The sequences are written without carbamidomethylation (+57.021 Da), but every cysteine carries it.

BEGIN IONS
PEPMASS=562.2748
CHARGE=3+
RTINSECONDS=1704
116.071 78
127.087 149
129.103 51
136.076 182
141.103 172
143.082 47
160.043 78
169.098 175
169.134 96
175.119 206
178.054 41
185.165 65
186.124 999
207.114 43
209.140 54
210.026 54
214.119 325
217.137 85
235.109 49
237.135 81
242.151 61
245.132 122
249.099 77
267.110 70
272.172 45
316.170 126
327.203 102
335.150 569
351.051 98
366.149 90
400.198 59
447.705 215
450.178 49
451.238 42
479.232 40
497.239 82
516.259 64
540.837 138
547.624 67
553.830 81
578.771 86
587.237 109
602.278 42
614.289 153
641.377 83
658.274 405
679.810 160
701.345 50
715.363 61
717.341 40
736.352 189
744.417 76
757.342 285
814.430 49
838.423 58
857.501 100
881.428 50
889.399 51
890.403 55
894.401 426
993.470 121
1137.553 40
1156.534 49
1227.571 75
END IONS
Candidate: NVLMAYVHVAHDCR
How sure: high, 99%
Formula: C72H113N23O20S2
Mass error: +3.1 ppm
Share of listed intensity explained: 69%
Bond coverage: 12 of 13
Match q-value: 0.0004
From protein: Acyl-[acyl-carrier-protein]--UDP-N-acetylglucosamine O-acyltransferase (lpxA, A0A0S4KXR1)
Organism: Candidatus Nitrospira
Interpreted peaks: 136.076 -> immonium Y, 175.119 -> y1, 186.124 -> a2, 207.114 -> int AY-CO, 209.140 -> int VH-CO, 214.119 -> b2, 217.137 -> int LM-CO, 235.109 -> int AY, 237.135 -> int VH, 245.132 -> int LM, 316.170 -> int LMA, 327.203 -> b3, 335.150 -> y2, 366.149 -> int MAY, 400.198 -> int YVH, 447.705 -> y7(2+), 450.178 -> y3, 479.232 -> int LMAY, 497.239 -> y8(2+), 578.771 -> y9(2+), 587.237 -> y4, 614.289 -> y10(2+), 658.274 -> y5, 679.810 -> y11(2+), 736.352 -> y12(2+), 757.342 -> y6, 894.401 -> y7, 993.470 -> y8, 1156.534 -> y9, 1227.571 -> y10

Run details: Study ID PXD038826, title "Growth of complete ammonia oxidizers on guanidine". In terms of species, the sample is from Candidatus Nitrospira inopinata. Protein digestion was performed with trypsin. Spectra from Q Exactive HF, fragmentation method HCD.